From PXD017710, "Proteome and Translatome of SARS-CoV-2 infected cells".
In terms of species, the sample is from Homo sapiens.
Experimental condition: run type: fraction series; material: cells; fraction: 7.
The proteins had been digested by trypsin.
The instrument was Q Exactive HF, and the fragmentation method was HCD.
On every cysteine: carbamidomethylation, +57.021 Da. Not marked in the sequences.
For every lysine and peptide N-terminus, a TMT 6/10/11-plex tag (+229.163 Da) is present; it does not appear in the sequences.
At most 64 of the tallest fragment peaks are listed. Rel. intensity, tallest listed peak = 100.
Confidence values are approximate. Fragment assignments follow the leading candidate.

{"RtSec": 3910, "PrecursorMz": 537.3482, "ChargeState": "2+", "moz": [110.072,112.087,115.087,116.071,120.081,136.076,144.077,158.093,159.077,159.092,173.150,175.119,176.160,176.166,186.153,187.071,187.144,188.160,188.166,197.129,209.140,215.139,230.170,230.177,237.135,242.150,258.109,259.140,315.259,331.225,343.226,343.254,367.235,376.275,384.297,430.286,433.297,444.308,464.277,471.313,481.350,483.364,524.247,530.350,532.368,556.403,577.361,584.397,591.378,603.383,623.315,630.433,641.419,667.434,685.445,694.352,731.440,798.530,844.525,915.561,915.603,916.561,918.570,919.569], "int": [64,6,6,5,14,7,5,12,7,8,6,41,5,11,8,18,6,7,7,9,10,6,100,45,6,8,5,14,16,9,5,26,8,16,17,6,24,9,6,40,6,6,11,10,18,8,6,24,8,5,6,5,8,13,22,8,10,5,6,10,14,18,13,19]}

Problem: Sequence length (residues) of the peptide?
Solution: It has 7 residues.

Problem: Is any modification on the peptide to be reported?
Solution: Negative.

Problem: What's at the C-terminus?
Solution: Arginine, R.

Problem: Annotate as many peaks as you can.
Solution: immonium R-NH3 = 112.087, y1-NH3 = 158.093, y1 = 175.119, intact tag = 230.170, y2-NH3 = 259.140, a1 = 315.259, b1 = 343.254, b2 = 471.313, a3 = 556.403, b3 = 584.397, y5 = 603.383, b4-H2O = 667.434, b4 = 685.445, y6 = 731.440, b5 = 798.530

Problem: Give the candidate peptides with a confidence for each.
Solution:
* LQITLTR	0.99